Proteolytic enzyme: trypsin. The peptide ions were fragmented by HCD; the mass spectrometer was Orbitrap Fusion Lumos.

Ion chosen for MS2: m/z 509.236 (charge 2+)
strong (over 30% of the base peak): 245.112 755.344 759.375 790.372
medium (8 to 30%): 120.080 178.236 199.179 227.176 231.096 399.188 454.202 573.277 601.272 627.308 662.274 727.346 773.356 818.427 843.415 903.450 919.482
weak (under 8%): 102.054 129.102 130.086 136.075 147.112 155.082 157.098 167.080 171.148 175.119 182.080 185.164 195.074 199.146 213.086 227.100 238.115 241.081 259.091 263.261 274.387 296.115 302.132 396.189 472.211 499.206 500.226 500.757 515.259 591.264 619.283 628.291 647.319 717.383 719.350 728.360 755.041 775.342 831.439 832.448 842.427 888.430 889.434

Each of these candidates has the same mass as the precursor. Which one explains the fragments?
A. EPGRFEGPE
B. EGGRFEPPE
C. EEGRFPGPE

Best fit: C
Matches (b and y ions) = 6 for A, 3 for B and 9 for C.

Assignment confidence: confident, 99%
Fragment matches: b7-H2O = 755.344; y2 = 245.112; y7 = 759.375; b7 = 773.356; b5-H2O = 601.272; b4-H2O = 454.202; y4 = 399.188; a2 = 231.096; immonium F = 120.080; y2-H2O = 227.100; y3 = 302.132; p-H2O 2+ = 500.226; b5 = 619.283; a1 = 102.054; b4 = 472.211; y8 M+1 = 889.434; y8 = 888.430; b2-H2O = 241.081; int(PG) = 155.082; b2 = 259.091